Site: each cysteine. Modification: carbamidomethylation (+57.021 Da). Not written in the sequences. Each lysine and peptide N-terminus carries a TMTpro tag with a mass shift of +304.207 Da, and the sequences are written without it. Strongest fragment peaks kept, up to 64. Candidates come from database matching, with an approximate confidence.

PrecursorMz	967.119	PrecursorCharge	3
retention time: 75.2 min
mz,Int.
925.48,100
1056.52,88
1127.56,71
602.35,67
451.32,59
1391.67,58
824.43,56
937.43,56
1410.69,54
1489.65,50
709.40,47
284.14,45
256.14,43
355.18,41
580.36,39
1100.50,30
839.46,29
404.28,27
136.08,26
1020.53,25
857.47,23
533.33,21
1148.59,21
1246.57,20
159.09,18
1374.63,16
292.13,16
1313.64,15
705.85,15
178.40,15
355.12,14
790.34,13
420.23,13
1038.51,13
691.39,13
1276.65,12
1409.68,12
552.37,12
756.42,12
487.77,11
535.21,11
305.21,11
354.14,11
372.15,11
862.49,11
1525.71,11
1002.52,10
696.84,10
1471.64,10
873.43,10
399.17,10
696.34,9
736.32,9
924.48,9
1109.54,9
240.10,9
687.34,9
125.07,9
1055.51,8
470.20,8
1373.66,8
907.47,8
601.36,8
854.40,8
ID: VES[Phospho]PGTYQQDPWAMTDEEK
Confidence: 99%
Matched intensity: 82% | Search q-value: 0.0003 | Taxon: Homo sapiens | Stretches of unproven order: S3-G5, T6-Q8
Matched peaks: 136.08 is immonium Y | 159.09 is immonium W | 256.14 is internal PW-CO | 284.14 is internal PW | 292.13 is internal YQ | 305.21 is cleaved tag | 355.18 is internal PWA | 372.15 is internal QQD | 399.17 is internal DPW | 404.28 is b1 | 451.32 is y1 | 470.20 is internal DPWA | 533.33 is b2 | 535.21 is internal YQQD | 580.36 is y2 | 602.35 is b3-H3PO4 | 691.39 is y3-H2O | 696.84 is y9-H2O++ | 705.85 is y9++ | 709.40 is y3 | 756.42 is b5-H3PO4 | 824.43 is y4 | 854.40 is b5 | 857.47 is b6-H3PO4 | 907.47 is y5-H2O | 925.48 is y5 | 937.43 is b6-H2O | 1020.53 is b7-H3PO4 | 1038.51 is y6-H2O | 1056.52 is y6 | 1109.54 is y7-H2O | 1127.56 is y7 | 1148.59 is b8-H3PO4 | 1246.57 is b8 | 1276.65 is b9-H3PO4 | 1313.64 is y8 | 1374.63 is b9 | 1391.67 is b10-H3PO4 | 1410.69 is y9 | 1471.64 is b10-H2O | 1489.65 is b10 | 1525.71 is y10

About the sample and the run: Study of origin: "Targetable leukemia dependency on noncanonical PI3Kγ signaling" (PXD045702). The biological source of the sample is Homo sapiens. Sample conditions: extract: phosphopeptide enrichment (Fe-NTA). Cleavage enzyme: trypsin. The peptide ions were fragmented by HCD; the mass spectrometer was Orbitrap Fusion Lumos.